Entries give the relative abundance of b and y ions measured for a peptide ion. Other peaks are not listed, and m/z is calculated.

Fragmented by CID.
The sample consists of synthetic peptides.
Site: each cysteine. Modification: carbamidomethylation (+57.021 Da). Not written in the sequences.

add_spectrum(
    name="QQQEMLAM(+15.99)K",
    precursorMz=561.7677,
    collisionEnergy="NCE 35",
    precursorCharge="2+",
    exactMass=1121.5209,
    mz_values=np.array([257.124,294.148,305.159,365.185,385.183,433.709,478.269,514.226,609.310,645.266,738.352,758.350,829.387,866.411,976.423,994.470]),
    intensity_values=np.array([72,340,3,901,10,239,1000,41,420,159,299,136,129,193,163,11]),
    assignment=["b2","y2","y5++","y3","b3","y7++","y4","b4","y5","b5","y6","b6","b7","y7","b8","y8"]
)

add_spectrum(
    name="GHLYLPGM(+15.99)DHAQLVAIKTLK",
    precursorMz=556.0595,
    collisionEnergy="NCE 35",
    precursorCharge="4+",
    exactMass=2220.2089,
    mz_values=np.array([181.126,195.088,225.158,236.121,245.173,258.181,260.197,308.172,337.234,338.562,341.190,361.245,362.241,369.700,386.768,403.522,407.927,443.218,443.310,446.208,446.270,471.235,489.340,495.282,507.340,514.289,516.926,540.605,546.640,578.299,584.319,584.334,602.424,604.779,611.388,638.689,668.809,668.901,673.461,676.383,692.375,725.351,738.393,742.419,770.929,772.529,774.885,810.404,819.456,866.946,875.998,885.429,885.613,957.529,1000.456,1013.672,1038.059,1082.601,1137.515,1208.552]),
    intensity_values=np.array([11,224,10,5,55,27,29,221,72,26,51,65,33,29,60,26,100,178,178,69,69,176,119,84,104,104,91,699,705,36,368,368,142,111,115,217,403,403,468,335,84,662,121,140,117,93,168,179,1000,46,207,38,38,45,10,21,15,2,2,4]),
    assignment=["y3++","b2","y6+++","b4++","y4++","y7+++","y2","b3","y6++","y9+++","b6++","y3","y10+++","b7++","y7++","b11+++","y11+++","b8++","y8++","b12+++","y12+++","b4","y4","y13+++","y9++","y14+++","b14+++","b15+++","y15+++","b16+++","b5","y16+++","y5","b11++","y11++","y17+++","b12++","y12++","y6","y18+++","b19+++","b13++","b7","y13++","y14++","y7","b14++","b15++","y15++","b16++","y16++","b8","y8","y17++","b9","y9","b19++","y19++","b10","b11"]
)

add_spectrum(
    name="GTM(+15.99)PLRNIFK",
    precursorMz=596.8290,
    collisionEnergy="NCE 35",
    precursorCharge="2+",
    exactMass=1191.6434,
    mz_values=np.array([294.181,306.112,339.208,393.700,403.165,407.265,444.277,450.242,516.249,517.794,521.308,523.776,568.318,672.350,677.409,786.393,790.493,887.546,899.477,1034.582,1046.545,1135.629]),
    intensity_values=np.array([586,73,11,26,72,98,361,121,40,735,145,163,654,131,142,106,60,1000,962,30,934,3]),
    assignment=["y2","b3","y5++","b7++","b4","y3","y7++","b8++","b5","y8++","y4","b9++","y9++","b6","y5","b7","y6","y7","b8","y8","b9","y9"]
)

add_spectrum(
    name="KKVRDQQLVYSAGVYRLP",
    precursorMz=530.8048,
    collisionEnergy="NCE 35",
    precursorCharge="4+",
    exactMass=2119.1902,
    mz_values=np.array([193.132,209.803,229.155,252.489,257.197,274.663,295.175,314.200,324.197,352.708,356.266,378.230,385.256,388.227,431.743,442.259,449.258,472.937,491.944,498.801,512.367,513.274,524.967,548.319,548.335,579.321,588.985,619.351,627.394,629.867,631.355,647.388,664.706,669.050,673.383,704.409,708.902,737.412,747.409,755.452,775.446,786.946,862.478,868.478,883.511,932.507,946.529,1025.542]),
    intensity_values=np.array([1,1,22,5,2,59,5,10,91,154,6,6,87,34,22,19,46,205,490,34,177,158,51,812,812,107,5,29,31,57,137,97,125,338,189,201,392,1000,11,2,12,145,8,3,4,6,3,1]),
    assignment=["y3++","b5+++","y2","b6+++","b2","y4++","b7+++","b5++","y5++","y6++","b3","b6++","y3","y7++","y8++","b7++","b11+++","b12+++","b13+++","b8++","b4","y9++","b14+++","y4","b9++","b15+++","y15+++","y11++","b5","b10++","b16+++","y5","y17+++","b17+++","b11++","y6","b12++","b13++","y13++","b6","y7","b14++","y8","b15++","b7","y16++","b16++","y9"]
)

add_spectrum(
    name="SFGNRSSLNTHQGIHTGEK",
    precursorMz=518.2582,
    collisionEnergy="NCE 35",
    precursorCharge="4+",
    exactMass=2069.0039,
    mz_values=np.array([147.113,167.092,191.099,235.108,247.801,276.155,281.640,286.145,290.487,292.129,325.156,333.177,336.174,368.672,369.856,371.198,401.195,406.172,407.871,425.214,434.225,435.227,445.565,474.576,482.236,500.583,503.587,503.757,532.760,546.269,554.281,555.620,562.273,571.283,579.952,593.635,601.289,611.302,641.973,649.305,661.665,665.318,667.844,684.367,693.829,711.360,736.337,741.389,750.371,754.876,818.901,849.421,869.424,869.448,897.935,918.459,963.464,1006.506,1064.512]),
    intensity_values=np.array([8,5,4,600,1,35,27,28,15,17,34,50,57,29,50,45,32,5,167,103,199,102,145,78,83,162,270,270,26,121,123,59,133,74,53,341,453,682,560,100,1000,31,89,41,36,65,115,143,108,79,40,46,51,51,2,1,22,10,10]),
    assignment=["y1","y3++","y5+++","b2","y7+++","y2","b5++","y5++","y8+++","b3","b6++","y3","y9+++","b7++","y10+++","y7++","b11+++","b4","y11+++","b8++","y4","y8++","y12+++","y13+++","b9++","b14+++","y14+++","y9++","b10++","b15+++","y10++","y15+++","b5","y5","b16+++","y16+++","b11++","y11++","b18+++","b6","y18+++","b12++","y12++","y6","b13++","y13++","b7","y7","b14++","y14++","b15++","b8","b16++","y8","b17++","y17++","b9","y9","b10"]
)

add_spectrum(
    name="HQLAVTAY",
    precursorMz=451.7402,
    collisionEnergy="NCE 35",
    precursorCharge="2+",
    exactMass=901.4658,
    mz_values=np.array([182.081,253.118,266.125,275.161,325.685,354.166,361.203,379.209,450.246,524.271,549.314,637.356,650.362,721.399,765.414]),
    intensity_values=np.array([376,132,7,2,15,265,143,11,1,6,462,1,199,1000,1]),
    assignment=["y1","y2","b2","b5++","b6++","y3","b7++","b3","b4","y5","b5","y6","b6","b7","y7"]
)

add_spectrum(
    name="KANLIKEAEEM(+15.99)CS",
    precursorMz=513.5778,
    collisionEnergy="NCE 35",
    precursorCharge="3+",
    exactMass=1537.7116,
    mz_values=np.array([200.139,214.137,266.081,270.679,314.182,334.726,399.248,413.116,427.266,434.766,499.287,500.192,540.350,542.159,563.809,613.276,637.326,668.445,670.297,671.201,705.816,717.342,742.238,797.488,868.525,871.281,997.568,999.376,1126.610]),
    intensity_values=np.array([3,3,97,12,5,17,17,58,29,91,214,24,122,61,181,2,332,13,10,36,10,1000,7,2,1,27,2,5,1]),
    assignment=["b2","b4++","y2","b5++","b3","b6++","b7++","y3","b4","b8++","b9++","y8++","b5","y4","b10++","y10++","b11++","b6","y11++","y5","y12++","b12++","y6","b7","b8","y7","b9","y8","b10"]
)

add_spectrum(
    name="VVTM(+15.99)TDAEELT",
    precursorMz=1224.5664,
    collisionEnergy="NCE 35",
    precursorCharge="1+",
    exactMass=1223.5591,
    mz_values=np.array([447.227,548.275,562.272,663.302,677.299,734.339,778.346,863.382,925.382,992.424,1026.430,1105.508,1125.498]),
    intensity_values=np.array([7,9,2,48,3,56,18,152,12,383,70,1000,2]),
    assignment=["b4","b5","y5","b6","y6","b7","y7","b8","y8","b9","y9","b10","y10"]
)

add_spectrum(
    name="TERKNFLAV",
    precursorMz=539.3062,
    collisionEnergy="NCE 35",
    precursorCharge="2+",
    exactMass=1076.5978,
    mz_values=np.array([189.123,231.098,258.150,302.207,315.172,346.211,387.199,388.706,424.261,445.248,449.276,480.767,488.782,515.294,563.319,629.337,691.414,776.405,847.515,889.489,960.526]),
    intensity_values=np.array([45,62,2,13,15,1,53,64,437,788,28,1000,39,83,1,80,13,149,59,174,17]),
    assignment=["y2","b2","b4++","y3","b5++","y6++","b3","b6++","y7++","b7++","y4","b8++","y8++","b4","y5","b5","y6","b6","y7","b7","b8"]
)

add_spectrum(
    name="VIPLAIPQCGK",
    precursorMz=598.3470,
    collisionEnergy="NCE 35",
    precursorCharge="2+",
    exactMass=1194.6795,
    mz_values=np.array([204.134,213.160,295.142,310.213,364.165,387.202,423.297,443.744,494.334,548.813,589.276,607.418,702.360,704.471,773.397,832.529,886.482,983.534,992.560,1049.581,1096.618]),
    intensity_values=np.array([8,85,4,31,28,1,65,4,409,32,1000,566,366,14,293,28,41,652,26,28,2]),
    assignment=["y2","b2","y5++","b3","y3","y7++","b4","y8++","b5","y10++","y5","b6","y6","b7","y7","b8","y8","y9","b9","b10","y10"]
)